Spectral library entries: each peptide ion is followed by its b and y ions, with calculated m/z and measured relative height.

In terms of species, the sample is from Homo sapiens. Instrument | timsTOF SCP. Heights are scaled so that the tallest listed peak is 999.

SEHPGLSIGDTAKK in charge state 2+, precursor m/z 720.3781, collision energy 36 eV
275.208	356	y(2)+
354.141	744	b(3)+
447.293	622	y(4)+
451.194	287	b(4)+
508.215	808	b(5)+
619.341	494	y(6)+
621.299	335	b(6)+
708.331	425	b(7)+
732.425	978	y(7)+
819.457	276	y(8)+
821.415	345	b(8)+
878.437	500	b(9)+
932.541	181	y(9)+
989.563	441	y(10)+
993.464	388	b(10)+
1086.615	999	y(11)+
1094.511	388	b(11)+
1165.548	340	b(12)+

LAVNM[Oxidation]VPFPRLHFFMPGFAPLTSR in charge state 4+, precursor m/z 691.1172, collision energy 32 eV
363.199	637	y(3)+
473.261	442	y(9)++
476.283	570	y(4)+
573.336	999	y(5)+
644.344	449	b(6)+
741.396	644	b(7)+
848.462	188	y(8)+
888.465	523	b(8)+
908.973	664	b(15)++

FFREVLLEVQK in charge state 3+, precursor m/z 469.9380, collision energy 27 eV
275.171	518	y(2)+
290.648	942	b(4)++
340.182	310	b(5)++
374.240	999	y(3)+
451.245	481	b(3)+
503.282	305	y(4)+
567.321	310	b(9)++
580.288	305	b(4)+
616.366	616	y(5)+
630.869	632	y(10)++
679.356	554	b(5)+
729.451	305	y(6)+
792.440	492	b(6)+
905.524	274	b(7)+

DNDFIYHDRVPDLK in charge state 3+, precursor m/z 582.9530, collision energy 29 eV
230.077	468	b(2)+
260.197	411	y(2)+
345.104	588	b(3)+
472.277	557	y(4)+
490.270	572	y(8)++
492.173	494	b(4)+
571.345	562	y(5)+
571.801	999	y(9)++
605.257	239	b(5)+
628.343	494	y(10)++
701.878	864	y(11)++
727.446	479	y(6)+
744.331	983	b(12)++
759.391	421	y(12)++
842.473	276	y(7)+
979.532	109	y(8)+
1142.595	265	y(9)+

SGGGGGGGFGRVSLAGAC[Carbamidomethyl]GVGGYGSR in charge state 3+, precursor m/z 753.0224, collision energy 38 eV
373.147	670	b(6)+
456.703	791	y(9)++
482.236	617	y(4)+
492.222	60	y(10)++
539.257	389	y(5)+
596.279	623	y(6)+
637.815	711	b(16)++
695.347	409	y(7)+
752.369	999	y(8)+
781.860	67	b(19)++
812.405	905	y(17)++
912.399	483	y(9)+
942.960	623	y(20)++
971.471	557	y(21)++
999.982	188	y(22)++
1028.493	436	y(23)++
1040.458	442	y(11)+
1057.003	530	y(24)++

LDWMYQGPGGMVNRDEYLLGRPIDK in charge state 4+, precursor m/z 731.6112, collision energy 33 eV
415.198	563	b(3)+
456.287	775	y(8)++
537.819	491	y(9)++
546.238	999	b(4)+
602.340	495	y(10)++
628.378	262	y(5)+
685.399	318	y(6)+
709.301	398	b(5)+
737.904	148	y(12)++
794.926	288	y(13)++
798.483	423	y(7)+
911.567	186	y(8)+
1015.528	356	y(18)++
1044.039	275	y(19)++